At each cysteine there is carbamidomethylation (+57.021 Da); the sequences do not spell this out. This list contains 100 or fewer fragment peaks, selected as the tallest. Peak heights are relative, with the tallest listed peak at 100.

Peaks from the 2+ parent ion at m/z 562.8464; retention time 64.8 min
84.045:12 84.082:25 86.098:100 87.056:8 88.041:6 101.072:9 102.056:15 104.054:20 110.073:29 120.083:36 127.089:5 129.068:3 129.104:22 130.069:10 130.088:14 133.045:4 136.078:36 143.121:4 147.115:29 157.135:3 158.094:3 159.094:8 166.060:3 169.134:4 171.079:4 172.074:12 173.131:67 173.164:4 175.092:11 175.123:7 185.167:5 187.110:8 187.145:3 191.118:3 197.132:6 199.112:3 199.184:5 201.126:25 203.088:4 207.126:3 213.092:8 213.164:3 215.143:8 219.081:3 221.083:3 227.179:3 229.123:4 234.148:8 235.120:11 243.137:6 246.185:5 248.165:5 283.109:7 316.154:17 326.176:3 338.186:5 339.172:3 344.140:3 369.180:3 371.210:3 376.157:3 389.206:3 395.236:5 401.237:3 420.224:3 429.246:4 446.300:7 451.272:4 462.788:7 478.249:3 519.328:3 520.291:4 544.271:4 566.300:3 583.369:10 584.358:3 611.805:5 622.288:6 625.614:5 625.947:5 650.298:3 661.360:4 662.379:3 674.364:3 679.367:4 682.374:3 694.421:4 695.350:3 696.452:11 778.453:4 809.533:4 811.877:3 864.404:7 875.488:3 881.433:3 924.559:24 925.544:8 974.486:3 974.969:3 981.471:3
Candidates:
* SIDILHSIVK	0.99
PTMs: none | Monoisotopic mass: 1123.6601 Da | Mass error: +16.1 ppm | Share of listed intensity explained: 47% | Bond coverage: 8 of 9 | From protein: 26S proteasome non-ATPase regulatory subunit 11 (PSMD11, O00231) | Protein's organism: Homo sapiens | Neutral mass: 1123.678 Da | Specificity: one end was not made by the enzyme
Labelled peaks: 147.12: y1 | 246.19: y2 | 446.30: y4 | 583.37: y5 | 696.45: y6 | 809.53: y7 | 924.56: y8 | 462.79: y8^2+ | 519.33: y9^2+ | 201.13: b2 | 316.15: b3 | 429.25: b4 | 129.10: y1-H2O | 130.09: y1-NH3 | 661.36: b6-H2O | 173.13: a2 | 338.19: LHS internal | 451.27: ILHS internal | 84.08: imm(K-NH3) | 86.10: imm(L/I) | 88.04: imm(D) | 110.07: imm(H)

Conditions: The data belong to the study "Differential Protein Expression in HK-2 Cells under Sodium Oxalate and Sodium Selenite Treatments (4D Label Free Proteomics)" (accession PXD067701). Source species: Homo sapiens. Recorded for this sample: strain: HK-2; material: cells; treatment: sodium oxalate. Enzymatic digestion was performed using trypsin. Fragmentation: HCD; instrument: Q Exactive.